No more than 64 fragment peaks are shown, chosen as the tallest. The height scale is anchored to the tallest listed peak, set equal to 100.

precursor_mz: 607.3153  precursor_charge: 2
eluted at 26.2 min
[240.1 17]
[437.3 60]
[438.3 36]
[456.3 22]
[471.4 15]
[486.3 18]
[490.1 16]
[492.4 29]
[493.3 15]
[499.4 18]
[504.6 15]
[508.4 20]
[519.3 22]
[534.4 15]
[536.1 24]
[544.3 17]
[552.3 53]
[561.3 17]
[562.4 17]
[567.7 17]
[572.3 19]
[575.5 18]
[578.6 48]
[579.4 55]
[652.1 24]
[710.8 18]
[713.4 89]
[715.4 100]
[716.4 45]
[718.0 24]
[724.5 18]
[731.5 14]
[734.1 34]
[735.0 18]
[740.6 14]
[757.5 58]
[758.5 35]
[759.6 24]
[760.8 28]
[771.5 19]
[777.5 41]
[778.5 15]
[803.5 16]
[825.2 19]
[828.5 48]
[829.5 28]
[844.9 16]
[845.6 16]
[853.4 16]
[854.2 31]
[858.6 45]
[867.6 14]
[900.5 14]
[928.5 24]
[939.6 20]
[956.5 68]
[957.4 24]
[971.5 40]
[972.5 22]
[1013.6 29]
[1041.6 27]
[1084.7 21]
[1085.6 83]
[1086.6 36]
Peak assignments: 715.4 y5+; 1085.6 y8+; 956.5 y7+; 437.3 y3+; 552.3 y4+; 828.5 y6+; 716.4 y5+ M+1; 777.5 b6+; 1086.6 y8+ M+1; 829.5 y6+ M+1; 957.4 y7+ M+1; 499.4 b4+; 240.1 b2-H2O+; 778.5 b6+ M+1; 534.4 y4-H2O+ or y8-H2O++
Best candidate: KEQIYDVYR [near certain, 99%]
Backbone bonds with an ion: 6 of 8
Organism: Homo sapiens
Precursor neutral mass: 1212.616 Da
Cleavage: one end was not made by the enzyme

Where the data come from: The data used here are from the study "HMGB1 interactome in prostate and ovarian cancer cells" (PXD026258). Organism: Homo sapiens. The sample: material: cancer cells. Enzymatic digestion was performed using trypsin. Run on LTQ Orbitrap Velos, fragmented with CID. Fragment m/z values are accurate only to about 0.5.